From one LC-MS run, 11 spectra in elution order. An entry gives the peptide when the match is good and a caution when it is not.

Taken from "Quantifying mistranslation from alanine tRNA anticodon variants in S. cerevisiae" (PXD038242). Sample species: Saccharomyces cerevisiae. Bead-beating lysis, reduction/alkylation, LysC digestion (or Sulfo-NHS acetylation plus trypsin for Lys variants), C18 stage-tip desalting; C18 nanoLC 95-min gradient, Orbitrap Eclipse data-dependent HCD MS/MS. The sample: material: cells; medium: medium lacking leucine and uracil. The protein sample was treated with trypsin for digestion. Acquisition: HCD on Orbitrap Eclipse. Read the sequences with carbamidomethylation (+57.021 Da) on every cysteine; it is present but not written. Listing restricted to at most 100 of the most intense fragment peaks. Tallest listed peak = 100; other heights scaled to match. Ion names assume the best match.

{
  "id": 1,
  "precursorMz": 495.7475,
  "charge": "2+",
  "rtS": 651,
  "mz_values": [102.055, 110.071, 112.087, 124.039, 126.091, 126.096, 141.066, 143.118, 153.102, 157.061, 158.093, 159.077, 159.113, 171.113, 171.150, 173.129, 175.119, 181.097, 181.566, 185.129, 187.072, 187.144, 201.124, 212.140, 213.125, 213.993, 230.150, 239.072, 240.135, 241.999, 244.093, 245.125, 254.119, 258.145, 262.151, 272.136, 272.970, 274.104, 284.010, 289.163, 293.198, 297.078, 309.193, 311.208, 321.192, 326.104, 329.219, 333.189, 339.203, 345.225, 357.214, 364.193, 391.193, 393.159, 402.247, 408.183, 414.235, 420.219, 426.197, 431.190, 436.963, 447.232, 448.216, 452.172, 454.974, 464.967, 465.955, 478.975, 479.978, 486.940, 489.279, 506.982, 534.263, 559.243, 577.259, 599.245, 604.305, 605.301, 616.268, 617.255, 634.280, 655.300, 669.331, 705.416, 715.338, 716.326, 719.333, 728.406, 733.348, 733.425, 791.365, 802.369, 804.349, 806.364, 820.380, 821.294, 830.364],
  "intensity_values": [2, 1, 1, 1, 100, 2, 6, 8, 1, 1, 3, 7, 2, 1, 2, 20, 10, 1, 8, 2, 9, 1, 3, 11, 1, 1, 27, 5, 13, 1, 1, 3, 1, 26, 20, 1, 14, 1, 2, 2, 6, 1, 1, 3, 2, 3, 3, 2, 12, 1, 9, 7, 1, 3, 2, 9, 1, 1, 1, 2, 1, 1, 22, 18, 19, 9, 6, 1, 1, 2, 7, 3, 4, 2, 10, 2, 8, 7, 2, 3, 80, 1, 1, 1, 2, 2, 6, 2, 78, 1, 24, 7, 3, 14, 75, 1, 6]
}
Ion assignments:
m/z 126.091: immonium K(ac)-NH3
m/z 634.280: y6
m/z 733.348: y7
m/z 820.380: y8
m/z 230.150: a2
m/z 258.145: b2
m/z 448.216: y4
m/z 262.151: y2
m/z 240.135: b2-H2O
m/z 339.203: b3-H2O
m/z 577.259: y5
m/z 175.119: y1
m/z 357.214: b3
m/z 187.072: int. GE
m/z 143.118: a1
m/z 802.369: y8-H2O
m/z 159.077: int. GE-CO
m/z 329.219: a3
m/z 245.125: y2-NH3
m/z 617.255: y6-NH3
m/z 158.093: y1-NH3
m/z 716.326: y7-NH3
m/z 431.190: y4-NH3
m/z 616.268: y6-H2O
m/z 715.338: y7-H2O
m/z 102.055: immonium E
m/z 559.243: y5-H2O
m/z 274.104: int. GES
m/z 414.235: b4
m/z 244.093: int. GEG
m/z 112.087: immonium R-NH3
m/z 391.193: y3
Best match: K(+42.01)SVGEGESR
ID confidence: secure
PTMs: acetylation on K1
Calculated monoisotopic mass: 989.4778 Da
From protein: CDP-diacylglycerol--inositol 3-phosphatidyltransferase (PIS1, P06197)
Location: 130-138

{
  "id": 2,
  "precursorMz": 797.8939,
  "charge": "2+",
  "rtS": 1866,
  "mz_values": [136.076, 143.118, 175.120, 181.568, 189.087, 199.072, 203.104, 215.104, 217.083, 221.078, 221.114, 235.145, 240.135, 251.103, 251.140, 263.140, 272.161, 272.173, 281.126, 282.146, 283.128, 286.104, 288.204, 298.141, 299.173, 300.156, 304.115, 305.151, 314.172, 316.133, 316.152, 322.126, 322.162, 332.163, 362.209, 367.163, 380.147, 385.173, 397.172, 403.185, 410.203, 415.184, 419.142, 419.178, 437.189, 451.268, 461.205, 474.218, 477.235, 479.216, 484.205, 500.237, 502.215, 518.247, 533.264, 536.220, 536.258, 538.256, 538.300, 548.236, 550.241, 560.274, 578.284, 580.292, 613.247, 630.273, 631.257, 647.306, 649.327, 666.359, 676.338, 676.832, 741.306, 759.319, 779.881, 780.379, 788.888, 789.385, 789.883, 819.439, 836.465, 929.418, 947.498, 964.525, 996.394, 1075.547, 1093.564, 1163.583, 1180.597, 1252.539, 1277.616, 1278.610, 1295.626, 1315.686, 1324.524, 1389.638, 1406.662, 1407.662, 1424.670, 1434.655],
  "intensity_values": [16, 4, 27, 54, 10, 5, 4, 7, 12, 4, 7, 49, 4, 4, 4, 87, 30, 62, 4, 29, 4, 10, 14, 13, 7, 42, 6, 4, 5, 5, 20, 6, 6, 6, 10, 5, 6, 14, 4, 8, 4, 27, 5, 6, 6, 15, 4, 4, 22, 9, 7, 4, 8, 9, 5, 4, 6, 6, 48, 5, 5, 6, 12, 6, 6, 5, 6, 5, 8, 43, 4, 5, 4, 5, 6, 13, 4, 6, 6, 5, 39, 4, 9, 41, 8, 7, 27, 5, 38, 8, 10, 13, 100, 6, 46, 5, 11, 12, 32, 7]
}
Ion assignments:
m/z 1295.626: y10
m/z 538.300: y4
m/z 666.359: y5
m/z 300.156: b2
m/z 964.525: y7
m/z 836.465: y6
m/z 1180.597: y9
m/z 1424.670: y11
m/z 272.161: a2
m/z 282.146: b2-H2O
m/z 415.184: b3
m/z 1093.564: y8
m/z 175.120: y1
m/z 136.076: immonium Y
m/z 451.268: y3
m/z 288.204: y2
m/z 1278.610: y10-NH3
m/z 1407.662: y11-H2O iso1
m/z 217.083: int. SE
m/z 1406.662: y11-H2O
m/z 189.087: int. SE-CO
m/z 1277.616: y10-H2O
m/z 947.498: y7-NH3
m/z 649.327: y5-NH3
m/z 502.215: b4
m/z 484.205: b4-H2O
m/z 299.173: int. QK(+42.01)
m/z 1075.547: y8-H2O
m/z 631.257: b5
m/z 613.247: b5-H2O
m/z 789.883: parent-NH3 2+ iso1
m/z 789.385: parent-NH3 2+
m/z 819.439: y6-NH3
m/z 759.319: b6
m/z 199.072: int. SE-H2O
m/z 1163.583: y9-NH3
m/z 143.118: a1
m/z 929.418: b7
m/z 741.306: b6-H2O
m/z 788.888: parent-H2O 2+
m/z 251.103: int. SY
m/z 474.218: a4
m/z 283.128: b2-NH3
m/z 397.172: b3-H2O
Best match: K(+42.01)EDSEQK(+42.01)QSYLR
ID confidence: probable
PTMs: acetylation on K1 and acetylation on K7
Calculated monoisotopic mass: 1593.7635 Da
From protein: Regulator of V-ATPase in vacuolar membrane protein 1 (RAV1, P47104)
Location: 467-478

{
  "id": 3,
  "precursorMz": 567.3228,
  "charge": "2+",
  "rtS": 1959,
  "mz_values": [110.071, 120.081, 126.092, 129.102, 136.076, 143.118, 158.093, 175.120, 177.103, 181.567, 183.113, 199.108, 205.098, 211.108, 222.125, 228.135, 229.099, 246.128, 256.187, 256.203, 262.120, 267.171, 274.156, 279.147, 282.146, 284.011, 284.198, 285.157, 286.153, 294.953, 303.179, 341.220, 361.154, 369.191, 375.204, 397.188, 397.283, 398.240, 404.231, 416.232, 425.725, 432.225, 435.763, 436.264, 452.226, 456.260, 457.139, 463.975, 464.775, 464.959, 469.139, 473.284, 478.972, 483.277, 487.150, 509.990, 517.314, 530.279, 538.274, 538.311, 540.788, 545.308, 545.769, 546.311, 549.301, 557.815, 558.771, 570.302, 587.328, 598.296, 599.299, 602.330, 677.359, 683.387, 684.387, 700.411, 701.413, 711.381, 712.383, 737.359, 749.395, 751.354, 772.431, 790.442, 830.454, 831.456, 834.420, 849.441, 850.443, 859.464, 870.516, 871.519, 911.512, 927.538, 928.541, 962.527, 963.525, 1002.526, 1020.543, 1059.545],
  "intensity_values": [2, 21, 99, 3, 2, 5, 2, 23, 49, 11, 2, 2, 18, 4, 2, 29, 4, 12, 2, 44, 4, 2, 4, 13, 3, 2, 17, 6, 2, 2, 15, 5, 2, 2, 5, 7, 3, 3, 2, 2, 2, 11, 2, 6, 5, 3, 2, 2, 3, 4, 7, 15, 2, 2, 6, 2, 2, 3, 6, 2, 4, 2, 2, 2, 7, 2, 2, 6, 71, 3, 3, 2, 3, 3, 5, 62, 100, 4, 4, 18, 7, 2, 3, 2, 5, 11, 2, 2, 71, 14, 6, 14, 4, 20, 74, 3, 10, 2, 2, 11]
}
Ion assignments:
m/z 126.092: immonium K(ac)-NH3
m/z 850.443: y6
m/z 256.203: a2
m/z 175.120: y1
m/z 737.359: y5
m/z 284.198: b2
m/z 963.525: y7
m/z 143.118: a1
m/z 452.226: y3
m/z 397.283: b3
m/z 136.076: immonium Y
m/z 158.093: y1-NH3
m/z 267.171: b2-NH3
m/z 425.725: y6 2+
Best match: K(+42.01)ILK(+42.01)DYNR
ID confidence: probable
PTMs: acetylation on K1 and acetylation on K4
Calculated monoisotopic mass: 1132.6241 Da
From protein: Protein CAF130 (CAF130, P53280)
Location: 208-215

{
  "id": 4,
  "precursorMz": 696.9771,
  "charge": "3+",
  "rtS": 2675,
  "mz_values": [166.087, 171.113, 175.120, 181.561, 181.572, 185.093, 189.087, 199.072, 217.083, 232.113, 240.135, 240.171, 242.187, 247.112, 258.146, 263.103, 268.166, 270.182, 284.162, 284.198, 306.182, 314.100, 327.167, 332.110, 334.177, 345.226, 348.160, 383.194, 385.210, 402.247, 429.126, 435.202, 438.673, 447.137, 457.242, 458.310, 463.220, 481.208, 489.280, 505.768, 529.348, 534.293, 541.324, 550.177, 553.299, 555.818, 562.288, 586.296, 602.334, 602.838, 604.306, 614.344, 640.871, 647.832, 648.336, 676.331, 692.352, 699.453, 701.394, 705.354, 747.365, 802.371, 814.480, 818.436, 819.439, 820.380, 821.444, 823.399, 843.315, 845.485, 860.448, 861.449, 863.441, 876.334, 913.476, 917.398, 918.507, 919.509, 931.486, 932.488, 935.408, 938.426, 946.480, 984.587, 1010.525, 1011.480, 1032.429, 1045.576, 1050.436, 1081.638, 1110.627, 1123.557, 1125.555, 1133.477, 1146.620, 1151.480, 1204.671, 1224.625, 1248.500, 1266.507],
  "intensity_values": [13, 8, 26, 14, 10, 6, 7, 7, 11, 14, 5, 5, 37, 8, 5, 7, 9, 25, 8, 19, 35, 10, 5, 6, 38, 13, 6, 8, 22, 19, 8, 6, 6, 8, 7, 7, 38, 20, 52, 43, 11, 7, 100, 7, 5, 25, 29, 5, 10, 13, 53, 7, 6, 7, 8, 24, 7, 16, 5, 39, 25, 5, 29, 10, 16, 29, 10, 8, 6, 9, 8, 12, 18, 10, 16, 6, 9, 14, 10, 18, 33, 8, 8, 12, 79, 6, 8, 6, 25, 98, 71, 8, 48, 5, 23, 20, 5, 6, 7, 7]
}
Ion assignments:
m/z 604.306: y5
m/z 489.280: y4
m/z 705.354: y6
m/z 334.177: b2
m/z 463.220: b3
m/z 306.182: a2
m/z 935.408: y8
m/z 820.380: y7
m/z 562.288: b4
m/z 175.120: y1
m/z 1050.436: y9
m/z 676.331: b5
m/z 1151.480: y10
m/z 402.247: y3
m/z 232.113: b3 2+
m/z 345.226: y2
m/z 314.100: int. DTD-H2O
m/z 1032.429: y9-H2O
m/z 447.137: int. DTDD
m/z 648.336: a5
m/z 938.426: b7
m/z 823.399: b6
m/z 534.293: a4
m/z 1248.500: y11-H2O
m/z 1266.507: y11
m/z 917.398: y8-H2O
m/z 332.110: int. DTD
m/z 802.371: y7-H2O
m/z 1133.477: y10-H2O
m/z 586.296: y5-H2O
Best match: K(+42.01)YEVNFDTDDDTDSGK(+42.01)R
ID confidence: probable
PTMs: acetylation on K1 and acetylation on K16
Calculated monoisotopic mass: 2087.8920 Da
From protein: Protein BCP1 (BCP1, Q06338)
Location: 198-214

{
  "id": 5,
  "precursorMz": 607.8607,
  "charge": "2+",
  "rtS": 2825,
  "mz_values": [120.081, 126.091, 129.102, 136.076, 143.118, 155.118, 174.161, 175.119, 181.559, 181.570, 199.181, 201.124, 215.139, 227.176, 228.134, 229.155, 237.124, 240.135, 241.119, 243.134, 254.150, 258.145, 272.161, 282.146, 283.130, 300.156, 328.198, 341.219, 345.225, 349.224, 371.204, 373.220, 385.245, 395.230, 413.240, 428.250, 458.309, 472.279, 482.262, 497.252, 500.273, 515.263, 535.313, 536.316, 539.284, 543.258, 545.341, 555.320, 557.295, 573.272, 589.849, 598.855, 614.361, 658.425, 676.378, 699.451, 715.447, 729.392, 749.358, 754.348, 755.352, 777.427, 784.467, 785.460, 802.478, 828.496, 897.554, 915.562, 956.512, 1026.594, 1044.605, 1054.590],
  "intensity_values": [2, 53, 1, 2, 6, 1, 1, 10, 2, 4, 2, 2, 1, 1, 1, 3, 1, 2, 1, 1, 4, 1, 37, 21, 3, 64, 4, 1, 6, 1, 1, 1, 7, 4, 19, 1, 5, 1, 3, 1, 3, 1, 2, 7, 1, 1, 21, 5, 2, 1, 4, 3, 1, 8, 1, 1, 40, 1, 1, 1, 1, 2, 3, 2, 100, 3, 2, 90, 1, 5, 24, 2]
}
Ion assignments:
m/z 802.478: y7
m/z 915.562: y8
m/z 300.156: b2
m/z 126.091: immonium K(ac)-NH3
m/z 715.447: y6
m/z 272.161: a2
m/z 1044.605: y9
m/z 545.341: y4
m/z 282.146: b2-H2O
m/z 413.240: b3
m/z 175.119: y1
m/z 658.425: y5
m/z 385.245: a3
m/z 143.118: a1
m/z 345.225: y2
m/z 458.309: y3
m/z 1026.594: y9-H2O
m/z 395.230: b3-H2O
m/z 328.198: y2-NH3
m/z 784.467: y7-H2O
m/z 500.273: b4
m/z 482.262: b4-H2O
m/z 283.130: b2-NH3
m/z 598.855: parent-H2O 2+
m/z 897.554: y8-H2O
m/z 240.135: int. ISG-H2O
m/z 785.460: y7-NH3
m/z 557.295: b5
m/z 201.124: int. IS
m/z 472.279: a4
m/z 215.139: int. EI-CO
m/z 349.224: y6-H2O 2+
m/z 258.145: int. ISG
m/z 243.134: int. EI
m/z 539.284: b5-H2O
Best match: K(+42.01)EISGLSIK(+42.01)R
ID confidence: probable
PTMs: acetylation on K1 and acetylation on K9
Calculated monoisotopic mass: 1213.7030 Da
From protein: Heat shock protein 70 homolog LHS1 (LHS1, P36016)
Location: 54-63

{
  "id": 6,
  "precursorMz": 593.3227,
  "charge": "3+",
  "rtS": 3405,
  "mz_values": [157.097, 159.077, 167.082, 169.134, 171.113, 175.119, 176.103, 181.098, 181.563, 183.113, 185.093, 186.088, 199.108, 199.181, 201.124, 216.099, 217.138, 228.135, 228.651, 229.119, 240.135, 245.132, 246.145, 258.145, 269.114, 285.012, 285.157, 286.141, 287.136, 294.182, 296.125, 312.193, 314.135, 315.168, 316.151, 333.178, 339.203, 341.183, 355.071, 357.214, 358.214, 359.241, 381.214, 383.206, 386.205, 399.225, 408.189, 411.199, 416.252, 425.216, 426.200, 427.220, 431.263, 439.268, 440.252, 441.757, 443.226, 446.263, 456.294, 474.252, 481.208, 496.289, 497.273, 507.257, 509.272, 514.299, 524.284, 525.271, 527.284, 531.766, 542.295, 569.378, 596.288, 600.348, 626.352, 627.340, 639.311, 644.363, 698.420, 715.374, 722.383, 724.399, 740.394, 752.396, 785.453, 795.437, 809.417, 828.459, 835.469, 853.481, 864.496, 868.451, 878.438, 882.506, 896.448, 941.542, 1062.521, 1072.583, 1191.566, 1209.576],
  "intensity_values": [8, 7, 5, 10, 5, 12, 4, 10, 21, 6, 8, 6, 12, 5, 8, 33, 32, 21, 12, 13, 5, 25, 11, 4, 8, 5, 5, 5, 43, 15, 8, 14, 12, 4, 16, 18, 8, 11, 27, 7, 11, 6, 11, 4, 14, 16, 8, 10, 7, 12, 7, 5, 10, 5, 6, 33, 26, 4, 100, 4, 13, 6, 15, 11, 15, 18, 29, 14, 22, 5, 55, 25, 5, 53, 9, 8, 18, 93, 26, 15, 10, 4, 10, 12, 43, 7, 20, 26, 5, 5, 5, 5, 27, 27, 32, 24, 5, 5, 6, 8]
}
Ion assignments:
m/z 456.294: y4
m/z 785.453: y7
m/z 441.757: y8 2+
m/z 896.448: b9
m/z 524.284: b5
m/z 882.506: y8
m/z 878.438: b9-H2O
m/z 698.420: y6
m/z 569.378: y5
m/z 809.417: b8
m/z 639.311: b6
m/z 399.225: int. LDLG
m/z 228.651: y4 2+
m/z 314.135: int. PSE
m/z 175.119: y1
m/z 752.396: b7
m/z 246.145: a3
m/z 411.199: b4
m/z 1209.576: b12
m/z 185.093: b2-H2O
m/z 296.125: int. PSE-H2O
m/z 1191.566: b12-H2O
m/z 496.289: a5
m/z 359.241: y3
m/z 1062.521: b11-H2O
m/z 864.496: y8-H2O
m/z 286.141: int. DLG
m/z 531.766: b11-H2O 2+
m/z 868.451: a9
m/z 439.268: y4-NH3
m/z 427.220: int. PSEL
m/z 596.288: b12-H2O 2+
m/z 240.135: int. LGS-H2O
m/z 724.399: a7
m/z 258.145: int. LGS
m/z 383.206: a4
Best match: TTAHLDLGSPSELPIAR
ID confidence: secure
PTMs: none
Calculated monoisotopic mass: 1776.9370 Da
From protein: Aromatic amino acid aminotransferase 2 (ARO9, P38840)
Location: 82-98

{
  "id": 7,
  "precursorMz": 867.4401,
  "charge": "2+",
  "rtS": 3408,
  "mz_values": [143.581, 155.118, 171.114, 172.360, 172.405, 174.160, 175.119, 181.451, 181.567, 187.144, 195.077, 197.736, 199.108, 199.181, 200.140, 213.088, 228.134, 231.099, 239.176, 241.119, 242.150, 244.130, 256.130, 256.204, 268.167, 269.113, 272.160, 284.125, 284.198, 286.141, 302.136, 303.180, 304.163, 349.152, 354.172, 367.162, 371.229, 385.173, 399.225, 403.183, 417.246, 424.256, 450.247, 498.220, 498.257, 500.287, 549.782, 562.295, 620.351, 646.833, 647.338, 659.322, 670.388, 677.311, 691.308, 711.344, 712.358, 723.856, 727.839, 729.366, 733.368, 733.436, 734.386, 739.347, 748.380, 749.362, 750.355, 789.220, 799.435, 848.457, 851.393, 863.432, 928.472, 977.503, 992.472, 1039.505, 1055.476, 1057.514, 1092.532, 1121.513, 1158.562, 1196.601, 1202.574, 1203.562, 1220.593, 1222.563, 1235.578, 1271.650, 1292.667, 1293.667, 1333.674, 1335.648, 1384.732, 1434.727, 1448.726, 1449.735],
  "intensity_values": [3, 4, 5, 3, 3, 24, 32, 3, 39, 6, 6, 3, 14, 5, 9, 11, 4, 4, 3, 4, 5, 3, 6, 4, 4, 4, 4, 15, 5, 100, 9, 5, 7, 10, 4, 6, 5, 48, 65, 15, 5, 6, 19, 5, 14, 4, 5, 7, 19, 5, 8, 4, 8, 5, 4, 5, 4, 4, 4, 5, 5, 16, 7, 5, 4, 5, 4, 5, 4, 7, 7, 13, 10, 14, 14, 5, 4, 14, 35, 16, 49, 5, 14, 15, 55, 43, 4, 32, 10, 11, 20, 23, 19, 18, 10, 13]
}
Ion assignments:
m/z 286.141: b2
m/z 399.225: b3
m/z 1158.562: y9-CH4SO
m/z 1222.563: y9
m/z 175.119: y1
m/z 1271.650: y10-CH4SO
m/z 1335.648: y10
m/z 1384.732: y11-CH4SO
m/z 1121.513: y8
m/z 1057.514: y8-CH4SO
m/z 992.472: y7
m/z 1449.735: y11 iso1
m/z 863.432: y6
m/z 1448.726: y11
m/z 928.472: y7-CH4SO
m/z 670.388: y5-CH4SO
m/z 304.163: y2
m/z 734.386: y5
m/z 371.229: a3
m/z 417.246: y3
m/z 799.435: y6-CH4SO
m/z 500.287: y4-CH4SO
m/z 659.322: b10 2+
m/z 269.113: b2-NH3
Best match: DK(+42.01)LLTEEEK(+42.01)M(+15.99)LER
ID confidence: probable
PTMs: acetylation on K2, acetylation on K9 and oxidation on M10
Calculated monoisotopic mass: 1732.8553 Da
From protein: Nucleolar complex protein 14 (NOP14, Q99207)
Location: 121-133

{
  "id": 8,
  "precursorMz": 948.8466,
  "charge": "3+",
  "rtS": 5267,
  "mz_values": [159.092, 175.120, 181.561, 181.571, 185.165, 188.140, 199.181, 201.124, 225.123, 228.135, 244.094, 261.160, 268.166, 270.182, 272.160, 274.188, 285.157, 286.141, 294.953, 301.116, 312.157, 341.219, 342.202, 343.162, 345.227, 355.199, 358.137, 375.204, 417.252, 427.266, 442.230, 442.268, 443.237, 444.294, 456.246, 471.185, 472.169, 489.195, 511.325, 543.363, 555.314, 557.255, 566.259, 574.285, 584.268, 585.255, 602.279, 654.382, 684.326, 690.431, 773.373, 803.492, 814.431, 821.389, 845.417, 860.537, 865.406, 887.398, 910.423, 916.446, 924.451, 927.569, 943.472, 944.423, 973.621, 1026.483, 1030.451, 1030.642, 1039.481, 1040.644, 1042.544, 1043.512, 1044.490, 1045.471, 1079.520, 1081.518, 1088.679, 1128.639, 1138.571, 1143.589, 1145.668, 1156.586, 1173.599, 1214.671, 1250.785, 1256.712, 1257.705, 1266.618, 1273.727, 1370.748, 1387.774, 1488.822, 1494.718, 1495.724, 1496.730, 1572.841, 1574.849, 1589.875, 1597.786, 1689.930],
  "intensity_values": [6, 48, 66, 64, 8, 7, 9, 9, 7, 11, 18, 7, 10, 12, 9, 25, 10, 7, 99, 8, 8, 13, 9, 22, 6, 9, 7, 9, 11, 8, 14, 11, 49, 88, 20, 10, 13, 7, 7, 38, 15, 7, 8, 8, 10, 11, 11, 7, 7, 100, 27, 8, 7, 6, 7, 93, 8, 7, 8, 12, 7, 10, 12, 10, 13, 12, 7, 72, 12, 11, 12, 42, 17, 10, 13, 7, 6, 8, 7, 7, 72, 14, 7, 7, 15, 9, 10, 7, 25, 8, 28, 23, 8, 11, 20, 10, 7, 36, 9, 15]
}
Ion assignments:
m/z 690.431: y5
m/z 860.537: y6
m/z 444.294: y3
m/z 1145.668: y9
m/z 1030.642: y8
m/z 175.120: y1
m/z 1043.512: b10
m/z 543.363: y4
m/z 1589.875: y13
m/z 1387.774: y11
m/z 1273.727: y10
m/z 274.188: y2
m/z 1488.822: y12
m/z 343.162: int. VDQ
m/z 456.246: int. IVDQ
m/z 244.094: int. EN
m/z 442.230: int. VDQV
m/z 1156.586: b11
m/z 341.219: int. QVL
m/z 973.621: y7
m/z 472.169: b5-NH3
m/z 270.182: int. VK(+42.01)
m/z 1026.483: b10-NH3
m/z 602.279: b6
m/z 585.255: b6-NH3
m/z 228.135: int. QV
m/z 417.252: int. K(+42.01)FV
m/z 584.268: b6-H2O
m/z 285.157: int. NGI
m/z 1572.841: y13-NH3
m/z 471.185: b5-H2O
m/z 1257.705: y10-NH3 iso1
m/z 1256.712: y10-NH3
m/z 201.124: int. VT
m/z 1370.748: y11-NH3
m/z 301.116: int. ENG
m/z 1128.639: y9-NH3
m/z 427.266: y3-NH3
m/z 574.285: a6
m/z 684.326: b7-NH3
m/z 1138.571: b11-H2O
m/z 286.141: int. DGL
m/z 489.195: b5
m/z 358.137: int. NQD
Best match: STENGIVDQVLVTTNQDGLK(+42.01)FVK(+42.01)VR
ID confidence: probable
PTMs: acetylation on K20 and acetylation on K23
Calculated monoisotopic mass: 2843.5029 Da
From protein: DNA-directed RNA polymerase II subunit RPB2 (RPB2, P08518)
Location: 943-967

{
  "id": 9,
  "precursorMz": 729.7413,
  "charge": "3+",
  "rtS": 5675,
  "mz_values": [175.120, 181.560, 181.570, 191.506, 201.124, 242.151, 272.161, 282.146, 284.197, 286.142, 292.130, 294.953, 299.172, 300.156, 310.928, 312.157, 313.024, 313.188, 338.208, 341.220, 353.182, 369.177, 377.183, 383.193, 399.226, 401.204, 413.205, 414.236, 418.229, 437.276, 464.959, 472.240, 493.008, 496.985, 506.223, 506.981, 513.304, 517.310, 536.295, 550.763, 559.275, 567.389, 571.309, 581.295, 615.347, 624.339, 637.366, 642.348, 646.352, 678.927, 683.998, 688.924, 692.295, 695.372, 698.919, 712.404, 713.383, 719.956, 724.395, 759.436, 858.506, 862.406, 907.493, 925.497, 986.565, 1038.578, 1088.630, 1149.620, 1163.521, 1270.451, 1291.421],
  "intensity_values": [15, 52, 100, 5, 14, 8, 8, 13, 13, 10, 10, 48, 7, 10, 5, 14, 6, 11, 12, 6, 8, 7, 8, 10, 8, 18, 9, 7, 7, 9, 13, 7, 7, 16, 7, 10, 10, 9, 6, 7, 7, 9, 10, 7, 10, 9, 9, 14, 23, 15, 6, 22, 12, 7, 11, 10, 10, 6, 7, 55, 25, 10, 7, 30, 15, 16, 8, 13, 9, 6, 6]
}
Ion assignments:
m/z 759.436: y6
m/z 925.497: b8
m/z 858.506: y7
m/z 646.352: y5
m/z 1038.578: b9
m/z 986.565: y8
m/z 175.120: y1
m/z 284.197: b2
m/z 1149.620: y9
m/z 300.156: int. ADI
m/z 517.310: y4
m/z 567.389: b4
m/z 399.226: int. LK(+42.01)D
m/z 472.240: int. LEQT
m/z 907.493: b8-H2O
m/z 341.220: int. QVL
Best match: K(+42.01)ILK(+42.01)DGADIYQVLEQTIR
ID confidence: probable
PTMs: acetylation on K1 and acetylation on K4
Calculated monoisotopic mass: 2186.1947 Da
From protein: Protein MPA43 (MPA43, P53583)
Location: 324-341

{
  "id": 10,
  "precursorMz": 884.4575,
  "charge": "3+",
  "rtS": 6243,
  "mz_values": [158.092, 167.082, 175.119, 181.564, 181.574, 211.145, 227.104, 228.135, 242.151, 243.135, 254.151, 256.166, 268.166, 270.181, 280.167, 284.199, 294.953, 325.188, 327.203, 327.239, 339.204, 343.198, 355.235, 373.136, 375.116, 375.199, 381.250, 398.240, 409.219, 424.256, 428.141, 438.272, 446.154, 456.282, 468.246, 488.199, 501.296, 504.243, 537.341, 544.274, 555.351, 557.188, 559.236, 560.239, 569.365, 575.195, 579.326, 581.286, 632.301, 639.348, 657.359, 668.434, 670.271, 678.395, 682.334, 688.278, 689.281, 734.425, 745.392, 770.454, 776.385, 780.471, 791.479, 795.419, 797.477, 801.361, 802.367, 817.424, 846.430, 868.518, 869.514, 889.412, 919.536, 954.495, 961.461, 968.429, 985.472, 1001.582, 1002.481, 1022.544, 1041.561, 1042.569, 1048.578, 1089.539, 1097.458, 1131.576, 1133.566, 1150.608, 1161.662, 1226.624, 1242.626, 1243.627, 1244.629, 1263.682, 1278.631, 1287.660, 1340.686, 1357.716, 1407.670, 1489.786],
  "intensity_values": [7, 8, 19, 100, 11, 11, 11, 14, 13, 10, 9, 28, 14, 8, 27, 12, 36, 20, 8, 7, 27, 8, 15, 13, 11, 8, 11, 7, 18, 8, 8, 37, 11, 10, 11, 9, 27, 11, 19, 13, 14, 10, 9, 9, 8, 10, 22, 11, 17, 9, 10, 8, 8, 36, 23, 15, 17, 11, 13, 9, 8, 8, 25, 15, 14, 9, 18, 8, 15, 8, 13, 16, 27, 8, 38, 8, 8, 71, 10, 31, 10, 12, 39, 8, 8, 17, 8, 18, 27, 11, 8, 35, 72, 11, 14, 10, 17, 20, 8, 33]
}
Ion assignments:
m/z 961.461: y8
m/z 1243.627: y20-H2O 2+
m/z 175.119: y1
m/z 632.301: y5
m/z 846.430: y7
m/z 1278.631: y10
m/z 745.392: y6
m/z 504.243: y4
m/z 1407.670: y11
m/z 776.385: b6
m/z 375.199: y3
m/z 158.092: y1-NH3
Best match: FETEVK(+42.01)LIELEFK(+42.01)DTLQEAER
ID confidence: uncertain

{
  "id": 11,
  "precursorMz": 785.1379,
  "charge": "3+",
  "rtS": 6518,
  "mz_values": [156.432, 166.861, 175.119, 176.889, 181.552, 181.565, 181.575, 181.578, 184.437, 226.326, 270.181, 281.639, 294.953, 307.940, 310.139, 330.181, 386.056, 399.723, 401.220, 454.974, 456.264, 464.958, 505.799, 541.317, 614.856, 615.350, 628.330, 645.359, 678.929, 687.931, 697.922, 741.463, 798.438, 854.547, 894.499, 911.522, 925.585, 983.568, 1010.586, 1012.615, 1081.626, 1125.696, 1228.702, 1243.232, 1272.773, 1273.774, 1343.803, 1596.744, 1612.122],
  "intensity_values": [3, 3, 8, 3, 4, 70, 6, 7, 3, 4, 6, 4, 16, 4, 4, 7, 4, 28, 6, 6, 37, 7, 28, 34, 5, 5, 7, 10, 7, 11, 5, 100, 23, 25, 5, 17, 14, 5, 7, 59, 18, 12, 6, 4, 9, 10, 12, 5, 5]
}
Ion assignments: none made
Best match: no peptide assigned